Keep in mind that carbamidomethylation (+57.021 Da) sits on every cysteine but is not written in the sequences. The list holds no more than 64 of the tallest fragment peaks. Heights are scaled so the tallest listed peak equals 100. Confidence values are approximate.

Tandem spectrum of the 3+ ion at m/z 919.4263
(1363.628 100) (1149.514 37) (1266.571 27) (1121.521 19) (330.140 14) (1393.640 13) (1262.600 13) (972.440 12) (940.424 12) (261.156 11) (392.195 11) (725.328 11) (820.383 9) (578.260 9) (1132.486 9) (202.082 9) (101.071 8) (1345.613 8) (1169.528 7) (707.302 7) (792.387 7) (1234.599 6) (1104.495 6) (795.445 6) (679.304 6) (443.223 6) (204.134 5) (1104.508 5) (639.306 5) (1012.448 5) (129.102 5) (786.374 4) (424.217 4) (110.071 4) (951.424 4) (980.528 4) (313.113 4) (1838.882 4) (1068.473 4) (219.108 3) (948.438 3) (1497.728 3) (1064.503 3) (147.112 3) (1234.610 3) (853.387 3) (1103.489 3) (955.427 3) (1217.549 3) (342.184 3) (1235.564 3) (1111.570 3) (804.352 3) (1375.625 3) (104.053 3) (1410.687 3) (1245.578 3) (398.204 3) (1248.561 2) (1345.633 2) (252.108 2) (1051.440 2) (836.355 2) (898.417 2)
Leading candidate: SNQLFNGHGGHIMPPTQSQFGEMGGK
P(correct): 99%
Modified residues: none
Elemental formula: C118H178N36O37S2
Precursor mass error: -0.9 ppm
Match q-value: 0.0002
Precursor neutral mass: 2755.257 Da
Order taken from the database: S1-N2, F5-H8, G9-H11, G21-E22
Assigned peaks: 101.071: immonium Q, 104.053: immonium M, 110.071: immonium H, 129.102: y1-H2O, 147.112: y1, 202.082: b2, 204.134: y2, 252.108: int GHG, 261.156: y3, 313.113: b3-NH3, 330.140: b3, 342.184: int IMP, 392.195: y4, 424.217: int PPTQ, 443.223: b4, 578.260: y6, 639.306: int PPTQSQ, 725.328: y7, 836.355: y8-NH3, 853.387: y8, 898.417: b8, 940.424: y9, 1051.440: y10-NH3, 1068.473: y10, 1121.521: a11, 1132.486: b11-NH3, 1149.514: b11, 1169.528: y11, 1234.610: a12, 1245.578: b12-NH3, 1248.561: b23^2, 1262.600: b12, 1266.571: y12, 1345.613: y13-H2O, 1363.628: y13, 1375.625: b13-H2O, 1393.640: b13

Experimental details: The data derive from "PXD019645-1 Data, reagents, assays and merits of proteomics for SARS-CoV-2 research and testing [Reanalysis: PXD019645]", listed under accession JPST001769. The proteins had been digested by trypsin. Acquired on Orbitrap Fusion Lumos.